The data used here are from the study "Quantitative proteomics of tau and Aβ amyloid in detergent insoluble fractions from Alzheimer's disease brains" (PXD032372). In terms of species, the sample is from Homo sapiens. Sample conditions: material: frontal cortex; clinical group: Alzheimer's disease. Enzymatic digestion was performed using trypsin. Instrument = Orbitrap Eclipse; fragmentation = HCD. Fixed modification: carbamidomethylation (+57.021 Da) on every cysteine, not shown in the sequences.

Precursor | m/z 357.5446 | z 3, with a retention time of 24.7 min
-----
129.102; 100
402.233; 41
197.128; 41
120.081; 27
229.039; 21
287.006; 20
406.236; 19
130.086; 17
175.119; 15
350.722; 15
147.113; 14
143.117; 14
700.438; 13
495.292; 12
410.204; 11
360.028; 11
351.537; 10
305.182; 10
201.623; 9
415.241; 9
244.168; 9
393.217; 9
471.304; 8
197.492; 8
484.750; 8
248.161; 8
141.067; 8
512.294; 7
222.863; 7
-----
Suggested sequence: QLEGLKPGTK
Chance of being right: 99%
Alternatives: none in contention
Formula: C47H83N13O15 | Calculated mass: 1069.6132 Da | Explained intensity: 55% | Bonds covered: 6 of 9 | Taxon: Homo sapiens | Measured neutral mass: 1069.612 Da
Peak labels:
129.102 → y1-H2O
130.086 → y1-NH3
147.113 → y1
201.623 → y4++
248.161 → y2
305.182 → y3
350.722 → y7++
351.537 → prec-H2O+++
402.233 → y4
406.236 → y8-H2O++
410.204 → b4-H2O
415.241 → y8++
700.438 → y7